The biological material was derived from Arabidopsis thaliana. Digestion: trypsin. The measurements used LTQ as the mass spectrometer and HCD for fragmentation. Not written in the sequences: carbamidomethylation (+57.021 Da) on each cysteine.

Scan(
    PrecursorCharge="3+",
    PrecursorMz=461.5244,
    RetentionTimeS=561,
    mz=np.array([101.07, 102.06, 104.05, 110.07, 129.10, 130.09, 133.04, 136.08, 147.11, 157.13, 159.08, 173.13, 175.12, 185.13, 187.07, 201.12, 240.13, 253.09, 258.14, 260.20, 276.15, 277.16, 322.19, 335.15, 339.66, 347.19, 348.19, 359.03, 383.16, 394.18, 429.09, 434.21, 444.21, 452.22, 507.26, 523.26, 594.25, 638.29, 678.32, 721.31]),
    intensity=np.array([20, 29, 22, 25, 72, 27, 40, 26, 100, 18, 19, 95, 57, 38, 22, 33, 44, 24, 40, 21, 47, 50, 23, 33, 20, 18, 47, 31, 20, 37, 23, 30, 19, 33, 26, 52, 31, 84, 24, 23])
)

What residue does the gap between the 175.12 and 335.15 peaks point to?
Difference 160.03, in line with cysteine (C) with carbamidomethylation (residue mass 160.03).

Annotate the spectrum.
{"175.12": "y1 +R", "335.15": "y2 +C", "434.21": "y3 +V", "594.25": "y4 +C", "253.09": "b2 +DH", "110.07": "H immonium", "133.04": "C(cam) immonium", "136.08": "Y immonium"}

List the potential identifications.
DHNYGTTCVCR [very strong, 99%]